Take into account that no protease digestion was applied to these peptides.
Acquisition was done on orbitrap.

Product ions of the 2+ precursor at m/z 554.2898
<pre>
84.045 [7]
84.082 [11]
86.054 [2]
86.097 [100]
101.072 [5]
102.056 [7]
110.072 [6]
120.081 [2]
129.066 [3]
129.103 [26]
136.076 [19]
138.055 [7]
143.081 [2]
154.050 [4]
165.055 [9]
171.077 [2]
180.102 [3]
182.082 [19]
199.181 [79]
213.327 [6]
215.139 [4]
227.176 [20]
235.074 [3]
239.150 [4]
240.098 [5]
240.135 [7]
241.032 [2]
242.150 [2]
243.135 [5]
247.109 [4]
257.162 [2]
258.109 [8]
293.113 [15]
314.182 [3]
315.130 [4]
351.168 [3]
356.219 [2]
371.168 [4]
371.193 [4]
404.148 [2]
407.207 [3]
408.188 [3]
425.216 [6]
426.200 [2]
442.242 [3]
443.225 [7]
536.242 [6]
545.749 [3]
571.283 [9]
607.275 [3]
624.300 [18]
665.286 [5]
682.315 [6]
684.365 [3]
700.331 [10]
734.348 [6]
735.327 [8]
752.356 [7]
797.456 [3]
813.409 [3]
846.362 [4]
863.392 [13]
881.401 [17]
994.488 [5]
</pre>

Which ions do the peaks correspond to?
y1 (182.082); y5 (624.300); y6 (752.356); y7 (881.401); y8 (994.488); b2 (227.176); b3 (356.219); b7 (797.456); y2-H2O (293.113); y5-NH3 (607.275); y6-H2O (734.348); y6-NH3 (735.327); y7-H2O (863.392); a2 (199.181); int(LE-CO) (215.139); int(EQ-H2O) (240.098); int(LE) (243.135); int(QK) (257.162); int(EQ) (258.109); int(QKG) (314.182); int(GQE) (315.130); int(LEQ) (371.193); int(QKGQ) (442.242); int(EQKG) (443.225); E-H2O immonium (84.045); K-NH3 immonium (84.082); L/I immonium (86.097); Q immonium (101.072); E immonium (102.056); Y immonium (136.076)

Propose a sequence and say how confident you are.
#1 LLEQKGQEY (confidence 99%)